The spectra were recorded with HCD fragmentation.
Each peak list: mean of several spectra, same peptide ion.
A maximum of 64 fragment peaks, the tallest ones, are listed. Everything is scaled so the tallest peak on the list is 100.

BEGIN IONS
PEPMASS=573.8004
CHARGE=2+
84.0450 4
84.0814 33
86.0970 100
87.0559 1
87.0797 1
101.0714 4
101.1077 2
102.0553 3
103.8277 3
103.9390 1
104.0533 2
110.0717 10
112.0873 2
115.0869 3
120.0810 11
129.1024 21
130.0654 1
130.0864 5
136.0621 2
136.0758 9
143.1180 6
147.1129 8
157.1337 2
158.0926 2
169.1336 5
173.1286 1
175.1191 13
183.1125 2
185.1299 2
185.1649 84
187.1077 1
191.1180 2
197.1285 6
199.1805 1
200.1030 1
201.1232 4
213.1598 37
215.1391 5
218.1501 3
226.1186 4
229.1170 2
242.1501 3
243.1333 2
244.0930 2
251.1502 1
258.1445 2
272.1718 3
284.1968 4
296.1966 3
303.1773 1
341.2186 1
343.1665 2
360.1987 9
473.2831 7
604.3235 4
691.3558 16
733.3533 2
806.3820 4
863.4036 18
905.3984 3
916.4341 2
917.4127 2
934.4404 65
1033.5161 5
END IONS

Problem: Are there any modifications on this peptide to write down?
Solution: No, none.

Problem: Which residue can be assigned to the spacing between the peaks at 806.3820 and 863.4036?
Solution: A gap of 57.0216 fits glycine (G), residue mass 57.0215.

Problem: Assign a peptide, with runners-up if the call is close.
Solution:
#1 IVAGDSMLGGAR [99%]

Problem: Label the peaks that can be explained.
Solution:
- 86.0970: imm. L/I
- 104.0533: imm. M
- 112.0873: imm. R-17
- 158.0926: y1-17
- 175.1191: y1
- 185.1649: a2
- 213.1598: b2
- 244.0930: internal AGD
- 284.1968: b3
- 303.1773: y3
- 341.2186: b4
- 343.1665: internal VAGD
- 360.1987: y4
- 473.2831: y5
- 604.3235: y6
- 691.3558: y7
- 806.3820: y8
- 863.4036: y9
- 916.4341: y10-18
- 917.4127: y10-17
- 934.4404: y10
- 1033.5161: y11

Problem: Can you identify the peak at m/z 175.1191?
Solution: Peak m/z 175.1191 -> y1: the last residue (R), charge 1+.

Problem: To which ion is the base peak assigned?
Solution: Ion imm. L/I is the peak at m/z 86.0970: the immonium ion of leucine or isoleucine.

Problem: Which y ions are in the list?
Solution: y1, y3, y4, y5, y6, y7, y8, y9, y10 and y11.

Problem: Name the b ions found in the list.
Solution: b2, b3 and b4.